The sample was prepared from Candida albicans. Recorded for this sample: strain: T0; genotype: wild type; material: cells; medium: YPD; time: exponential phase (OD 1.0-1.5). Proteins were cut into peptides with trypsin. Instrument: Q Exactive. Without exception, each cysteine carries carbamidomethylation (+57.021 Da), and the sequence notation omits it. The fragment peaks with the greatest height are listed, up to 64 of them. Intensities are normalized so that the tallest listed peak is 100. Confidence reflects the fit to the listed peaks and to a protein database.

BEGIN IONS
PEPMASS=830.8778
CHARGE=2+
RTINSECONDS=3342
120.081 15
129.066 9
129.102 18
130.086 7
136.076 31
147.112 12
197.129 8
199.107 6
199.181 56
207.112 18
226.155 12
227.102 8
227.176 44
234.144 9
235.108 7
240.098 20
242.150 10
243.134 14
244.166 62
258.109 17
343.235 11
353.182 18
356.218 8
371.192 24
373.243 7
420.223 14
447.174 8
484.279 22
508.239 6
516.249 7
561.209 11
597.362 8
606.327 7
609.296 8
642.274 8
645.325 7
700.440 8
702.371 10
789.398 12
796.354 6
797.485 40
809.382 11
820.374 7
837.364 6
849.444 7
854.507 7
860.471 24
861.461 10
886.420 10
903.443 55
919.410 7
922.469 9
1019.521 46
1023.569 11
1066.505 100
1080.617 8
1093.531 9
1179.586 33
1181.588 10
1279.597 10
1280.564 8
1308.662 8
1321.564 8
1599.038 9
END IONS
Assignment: AYFGEEDGSVSVWSK (90%)
PTMs: none
Chemical formula: C75H105N17O26
Share of listed intensity explained: 16%
Bonds covered: 8 of 14
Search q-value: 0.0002
Protein's organism: Candida albicans
Order not shown by the fragments: A1-Y2, G4-E5, E6-D7, G8-V10, S11-V12
Assigned peaks:
147.112: y1
234.144: y2
420.223: y3
606.327: y5
849.444: y8
1093.531: y10
1279.597: y12
235.108: b2
129.102: y1-H2O
130.086: y1-NH3
207.112: a2
120.081: immonium F
136.076: immonium Y